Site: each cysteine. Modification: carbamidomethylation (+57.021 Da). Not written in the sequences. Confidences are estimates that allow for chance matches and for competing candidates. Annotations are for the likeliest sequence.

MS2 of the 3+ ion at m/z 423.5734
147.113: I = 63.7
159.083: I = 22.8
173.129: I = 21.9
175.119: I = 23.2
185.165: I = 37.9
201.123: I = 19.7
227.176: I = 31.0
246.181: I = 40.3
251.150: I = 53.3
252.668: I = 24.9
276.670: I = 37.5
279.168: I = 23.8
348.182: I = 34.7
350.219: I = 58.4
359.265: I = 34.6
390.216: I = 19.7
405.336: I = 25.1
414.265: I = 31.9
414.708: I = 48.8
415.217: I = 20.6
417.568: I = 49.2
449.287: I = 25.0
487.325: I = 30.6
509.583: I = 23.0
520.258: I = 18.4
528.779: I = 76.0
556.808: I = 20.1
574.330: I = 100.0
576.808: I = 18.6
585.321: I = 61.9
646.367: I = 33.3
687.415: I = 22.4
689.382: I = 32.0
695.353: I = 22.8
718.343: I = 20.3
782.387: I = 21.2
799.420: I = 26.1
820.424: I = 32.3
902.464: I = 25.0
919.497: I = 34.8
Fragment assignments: 147.113 y1 | 246.181 y2 | 359.265 y3 | 487.325 y4 | 689.382 y6 | 820.424 y7 | 919.497 y8 | 528.779 y9^2 | 585.321 y10^2 | 350.219 b3 | 449.287 b4 | 695.353 b6 | 348.182 b6^2 | 782.387 b7 | 279.168 y5-NH3^2 | 902.464 y8-NH3 | 576.808 y10-NH3^2 | 185.165 a2 | 417.568 p-H2O^3 | 251.150 internal-LH
Proposed sequence: VLHVMDSQLVK
Match confidence: 0.99
Theoretical neutral mass: 1267.6958 Da; Intensity explained: 57%; Bonds covered: 10 of 10; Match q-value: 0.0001; Protein match: Uncharacterized protein (TGME49_221510, A0A125YPT9); Protein positions: 87-97; Protein's organism: Toxoplasma gondii; Observed mass: 1267.698 Da; Order not shown by the fragments: none

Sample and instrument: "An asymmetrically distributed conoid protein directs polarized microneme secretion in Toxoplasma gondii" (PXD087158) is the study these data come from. Sample source (organism): Toxoplasma gondii ME49. Recorded for this sample: extract: streptavidin enrichment of biotinylated proteins, in-gel tryptic digest. Digestion: trypsin.